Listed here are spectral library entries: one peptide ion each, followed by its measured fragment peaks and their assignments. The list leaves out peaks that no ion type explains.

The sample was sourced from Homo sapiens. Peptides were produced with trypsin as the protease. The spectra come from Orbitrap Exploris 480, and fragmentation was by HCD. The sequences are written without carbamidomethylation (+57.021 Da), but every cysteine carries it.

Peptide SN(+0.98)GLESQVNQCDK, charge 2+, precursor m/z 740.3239
1) 978.431 100 [y8]
2) 260.088 74 [b3]
3) 1107.474 72 [y9]
4) 664.272 52 [y5]
5) 763.341 44 [y6]
6) 345.178 31 [a4]
7) 891.397 22 [y7]
8) 422.171 20 [y3]
9) 1089.460 16 [y9-H2O]
10) 203.067 15 [b2]
11) 874.375 12 [y7-NH3]
12) 550.230 12 [y4]
13) 373.171 12 [b4]
14) 502.215 10 [b5]
15) 171.113 10 [internal-GL]
16) 484.203 10 [b5-H2O]
17) 961.398 9 [y8-NH3]
18) 262.139 8 [y2]
19) 175.072 7 [a2]
20) 533.206 7 [y4-NH3]
21) 1277.583 7 [y11]
22) 474.221 7 [a5]
23) 717.304 7 [b7]
24) 647.247 7 [y5-NH3]
25) 699.302 5 [b7-H2O]
26) 532.221 5 [y4-H2O]
27) 300.156 5 [internal-GLE]
28) 286.142 5 [internal-N(+0.98)GL]
29) 355.162 5 [b4-H2O]
30) 216.098 5 [internal-SQ]
31) 1220.557 4 [y10]
32) 571.236 4 [b6-H2O]
33) 243.135 4 [internal-LE]
34) 387.187 4 [internal-GLES]
35) 960.429 4 [y8-H2O]
36) 816.371 4 [b8]
Match confidence: 98%